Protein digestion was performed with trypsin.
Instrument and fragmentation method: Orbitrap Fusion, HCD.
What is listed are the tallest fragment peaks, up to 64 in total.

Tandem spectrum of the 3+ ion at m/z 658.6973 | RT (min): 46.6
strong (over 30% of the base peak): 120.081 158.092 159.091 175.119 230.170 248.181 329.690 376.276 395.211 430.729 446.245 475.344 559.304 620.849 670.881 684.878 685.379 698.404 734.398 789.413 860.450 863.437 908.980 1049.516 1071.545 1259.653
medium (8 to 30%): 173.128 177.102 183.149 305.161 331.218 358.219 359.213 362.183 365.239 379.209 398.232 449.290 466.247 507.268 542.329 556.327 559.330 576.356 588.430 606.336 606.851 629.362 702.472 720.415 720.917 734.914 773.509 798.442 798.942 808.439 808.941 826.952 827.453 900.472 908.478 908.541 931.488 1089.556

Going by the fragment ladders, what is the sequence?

Given a precursor m/z of 658.6973 and a charge of 3+, the neutral mass equals 1973.070 Da.

y ions in order from the C-terminus, measured from water plus a proton (19.018):
y1 175.119: +156.101 = R
y3 379.209: +204.090 = perhaps F + G (order unknown)
y4 507.268: +128.059 = Q
y5 606.336: +99.068 = V
y6 734.398: +128.062 = Q
y7 863.437: +129.039 = E
y8 1049.516: +186.079 = W
y10 1259.653: +210.137 = perhaps L/I + P (order unknown)
Last y -> MH+ (whole peptide): 714.42 = a gap, not read here

Take a proton (1.007) as the start and read the b series from the N-terminus:
b1 359.213: +358.206 = E with the terminal +229.16
b2 446.245: +87.032 = S
b3 559.330: +113.085 = L/I

The complement of y 1259.653 lies 156.10 from b 559.330: R

Reading, N- to C-terminus: [+229.1629]-ESLR<210.137>WEQVQ<204.090>R (unresolved stretches are given as masses). Any L could be I.

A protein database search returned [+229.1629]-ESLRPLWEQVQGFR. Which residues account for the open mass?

210.137: PL, 210.137 by calculation
204.090: GF, 204.090 by calculation
Calculated mass 1973.069 Da; observed 1973.070 Da.

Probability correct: 99%
Peaks accounted for:
ion	m/z
cleaved tag	230.170
b(4)-NH3+	698.404
b(9)++ isotope	685.379
b(9)++	684.878
Imm-W	159.091
y(10)+	1259.653
Imm-F	120.081
y(1)+	175.119
b(8)++	620.849
b(2)+	446.245
y(8)+	1049.516
y(7)+	863.437
y(6)+	734.398
y(1)-NH3+	158.092
b(1)+	359.213
b(6)-NH3+	908.541
b(4)++	358.219
y(13)++ isotope	808.941
b(3)+	559.330
y(4)+	507.268
b(5)-NH3++	398.232
b(12)++ isotope	827.453
y(5)+	606.336
b(11)++ isotope	798.942
b(7)++	556.327
y(3)+	379.209
y(13)++	808.439
b(11)++	798.442
y(2)-NH3+	305.161
y(3)-NH3+	362.183
b(12)++	826.952
a(1)+	331.218
Likely co-fragmented peptide: [+229.1629]-SQNVMAAASIANIVK[+229.1629] [z=3] - y(1)+ 376.276, y(2)+ 475.344, b(3)+ 559.304, y(3)+ 588.430, y(4)+ 702.472, y(5)+ 773.509, b(5)+ 789.413, b(6)+ 860.450, b(7)+ 931.488, b(9)+ 1089.556